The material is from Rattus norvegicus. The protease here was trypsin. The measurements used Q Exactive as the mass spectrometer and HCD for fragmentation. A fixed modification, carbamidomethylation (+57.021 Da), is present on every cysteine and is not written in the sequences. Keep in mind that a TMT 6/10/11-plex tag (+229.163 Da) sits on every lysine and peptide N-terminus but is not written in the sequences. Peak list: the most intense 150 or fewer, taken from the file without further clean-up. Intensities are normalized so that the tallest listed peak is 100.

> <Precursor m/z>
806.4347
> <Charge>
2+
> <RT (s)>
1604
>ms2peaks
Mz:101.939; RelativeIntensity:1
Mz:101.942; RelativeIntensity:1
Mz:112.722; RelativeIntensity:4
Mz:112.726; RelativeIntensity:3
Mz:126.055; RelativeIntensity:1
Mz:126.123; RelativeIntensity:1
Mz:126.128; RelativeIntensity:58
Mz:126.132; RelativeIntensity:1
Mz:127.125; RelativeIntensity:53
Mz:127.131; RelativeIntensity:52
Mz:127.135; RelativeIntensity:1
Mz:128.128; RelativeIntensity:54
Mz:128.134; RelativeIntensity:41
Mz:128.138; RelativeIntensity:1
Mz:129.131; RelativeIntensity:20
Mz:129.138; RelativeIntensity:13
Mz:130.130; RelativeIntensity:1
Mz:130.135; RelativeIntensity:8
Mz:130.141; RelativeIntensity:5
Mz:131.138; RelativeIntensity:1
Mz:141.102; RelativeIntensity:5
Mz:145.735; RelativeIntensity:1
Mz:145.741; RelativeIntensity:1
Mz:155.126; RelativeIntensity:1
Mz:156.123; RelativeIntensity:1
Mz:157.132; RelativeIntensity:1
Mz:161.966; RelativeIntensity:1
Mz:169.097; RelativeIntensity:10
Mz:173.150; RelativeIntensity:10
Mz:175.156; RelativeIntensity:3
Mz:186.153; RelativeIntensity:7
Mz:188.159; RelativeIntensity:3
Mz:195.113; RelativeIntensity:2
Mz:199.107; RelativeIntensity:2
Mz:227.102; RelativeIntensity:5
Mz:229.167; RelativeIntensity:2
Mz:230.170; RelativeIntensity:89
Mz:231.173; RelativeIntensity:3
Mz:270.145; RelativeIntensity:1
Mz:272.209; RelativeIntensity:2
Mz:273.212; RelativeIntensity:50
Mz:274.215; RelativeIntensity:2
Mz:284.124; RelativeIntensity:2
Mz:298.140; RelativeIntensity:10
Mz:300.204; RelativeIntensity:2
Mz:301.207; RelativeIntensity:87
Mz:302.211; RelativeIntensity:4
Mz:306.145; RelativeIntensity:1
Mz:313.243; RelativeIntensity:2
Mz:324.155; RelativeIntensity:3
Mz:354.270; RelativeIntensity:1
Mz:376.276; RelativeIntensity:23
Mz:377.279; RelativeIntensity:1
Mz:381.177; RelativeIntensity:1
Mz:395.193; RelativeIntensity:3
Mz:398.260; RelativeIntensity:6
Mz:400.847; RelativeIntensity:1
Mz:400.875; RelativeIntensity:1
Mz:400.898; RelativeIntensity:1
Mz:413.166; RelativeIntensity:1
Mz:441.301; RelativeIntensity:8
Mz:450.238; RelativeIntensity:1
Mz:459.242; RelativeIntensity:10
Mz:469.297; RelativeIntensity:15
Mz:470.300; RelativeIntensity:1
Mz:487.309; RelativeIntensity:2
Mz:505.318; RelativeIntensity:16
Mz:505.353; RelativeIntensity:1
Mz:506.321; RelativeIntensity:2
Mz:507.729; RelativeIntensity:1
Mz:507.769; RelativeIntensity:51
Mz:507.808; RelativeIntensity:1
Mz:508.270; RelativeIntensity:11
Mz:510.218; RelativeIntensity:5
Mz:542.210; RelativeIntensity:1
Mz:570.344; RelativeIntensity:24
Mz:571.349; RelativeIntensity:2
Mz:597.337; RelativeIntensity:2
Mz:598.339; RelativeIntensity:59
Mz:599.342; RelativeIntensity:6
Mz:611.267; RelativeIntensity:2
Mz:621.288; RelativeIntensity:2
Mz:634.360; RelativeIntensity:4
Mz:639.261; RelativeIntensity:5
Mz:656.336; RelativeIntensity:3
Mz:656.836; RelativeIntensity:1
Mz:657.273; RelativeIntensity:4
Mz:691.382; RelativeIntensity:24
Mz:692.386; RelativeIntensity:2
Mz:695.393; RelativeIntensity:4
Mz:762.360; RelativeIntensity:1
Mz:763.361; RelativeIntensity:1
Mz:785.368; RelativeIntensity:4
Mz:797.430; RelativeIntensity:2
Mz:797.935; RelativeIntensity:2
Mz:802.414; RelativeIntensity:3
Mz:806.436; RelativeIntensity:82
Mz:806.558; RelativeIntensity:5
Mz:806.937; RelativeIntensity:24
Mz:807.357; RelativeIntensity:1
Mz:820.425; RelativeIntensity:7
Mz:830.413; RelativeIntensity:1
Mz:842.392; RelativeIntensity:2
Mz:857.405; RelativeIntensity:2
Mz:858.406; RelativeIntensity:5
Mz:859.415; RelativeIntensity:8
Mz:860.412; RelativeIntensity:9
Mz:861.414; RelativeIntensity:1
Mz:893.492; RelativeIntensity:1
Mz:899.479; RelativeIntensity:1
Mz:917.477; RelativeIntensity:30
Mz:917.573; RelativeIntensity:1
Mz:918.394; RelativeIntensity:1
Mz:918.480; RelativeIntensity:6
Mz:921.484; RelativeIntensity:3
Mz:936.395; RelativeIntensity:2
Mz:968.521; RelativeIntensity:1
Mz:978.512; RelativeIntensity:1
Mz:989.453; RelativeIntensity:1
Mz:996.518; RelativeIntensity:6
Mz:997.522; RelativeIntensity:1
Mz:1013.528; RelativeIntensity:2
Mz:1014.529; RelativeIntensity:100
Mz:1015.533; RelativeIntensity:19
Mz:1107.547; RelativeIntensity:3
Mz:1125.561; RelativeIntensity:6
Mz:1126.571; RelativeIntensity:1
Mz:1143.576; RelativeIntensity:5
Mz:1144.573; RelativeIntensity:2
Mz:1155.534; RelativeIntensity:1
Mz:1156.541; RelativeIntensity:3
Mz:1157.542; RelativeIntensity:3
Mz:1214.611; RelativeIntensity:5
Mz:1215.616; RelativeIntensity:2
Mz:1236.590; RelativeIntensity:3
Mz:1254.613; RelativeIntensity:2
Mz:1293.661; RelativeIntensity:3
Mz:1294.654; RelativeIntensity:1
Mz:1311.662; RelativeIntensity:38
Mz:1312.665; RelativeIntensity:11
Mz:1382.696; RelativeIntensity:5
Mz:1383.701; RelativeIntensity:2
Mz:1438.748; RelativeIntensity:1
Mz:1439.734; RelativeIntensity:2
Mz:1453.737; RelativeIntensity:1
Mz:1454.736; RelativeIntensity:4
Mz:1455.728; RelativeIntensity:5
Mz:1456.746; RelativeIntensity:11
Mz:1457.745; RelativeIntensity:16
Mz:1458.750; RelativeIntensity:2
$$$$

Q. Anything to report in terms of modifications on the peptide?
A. No, nothing to report.

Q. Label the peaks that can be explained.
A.
- 376.276: y1
- 505.318: y2
- 634.360: y3
- 691.382: y4
- 820.425: y5
- 917.477: y6
- 459.242: y6^2+
- 1014.529: y7
- 507.769: y7^2+
- 1143.576: y8
- 1214.611: y9
- 1311.662: y10
- 656.336: y10^2+
- 301.207: b1
- 398.260: b2
- 469.297: b3
- 598.339: b4
- 695.393: b5
- 921.484: b7
- 978.512: b8
- 1107.547: b9
- 1236.590: b10
- 487.309: y2-H2O
- 802.414: y5-H2O
- 450.238: y6-H2O^2+
- 996.518: y7-H2O
- 1125.561: y8-H2O
- 1293.661: y10-H2O
- 273.212: a1
- 441.301: a3
- 570.344: a4
- 893.492: a7
- 797.430: precursor-H2O^2+
- 806.436: precursor^2+
- 141.102: int. PA-CO
- 169.097: int. PA
- 195.113: int. PP
- 199.107: int. EP-CO
- 227.102: int. EP
- 284.124: int. PEG
- 298.140: int. PAE
- 306.145: int. EPP-H2O
- 324.155: int. EPP
- 381.177: int. PPEG
- 395.193: int. PAEP
- 413.166: int. PEGE
- 510.218: int. PPEGE
- 542.210: int. PEGEE
- 621.288: int. PAEPPE
- 639.261: int. PPEGEE
- 230.170: whole tag
- 126.123: reporter ion
- 126.128: reporter ion
- 126.132: reporter ion
- 127.125: reporter ion
- 127.131: reporter ion
- 127.135: reporter ion
- 128.128: reporter ion
- 128.134: reporter ion
- 128.138: reporter ion
- 129.131: reporter ion
- 129.138: reporter ion
- 130.130: reporter ion
- 130.135: reporter ion
- 130.141: reporter ion
- 131.138: reporter ion
- 231.173: whole tag 13C
- 274.215: a1 13C
- 302.211: b1 13C
- 377.279: y1 13C
- 470.300: b3 13C
- 506.321: y2 13C
- 508.270: y7^2+ 13C
- 571.349: a4 13C
- 599.342: b4 13C
- 656.836: y10^2+ 13C
- 692.386: y4 13C
- 797.935: precursor-H2O^2+ 13C
- 806.937: precursor^2+ 13C
- 918.480: y6 13C
- 997.522: y7-H2O 13C
- 1015.533: y7 13C
- 1126.571: y8-H2O 13C
- 1144.573: y8 13C
- 1215.616: y9 13C
- 1294.654: y10-H2O 13C
- 1312.665: y10 13C

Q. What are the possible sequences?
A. APAEPPEGEEK (secure)

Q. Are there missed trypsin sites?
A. Zero missed sites.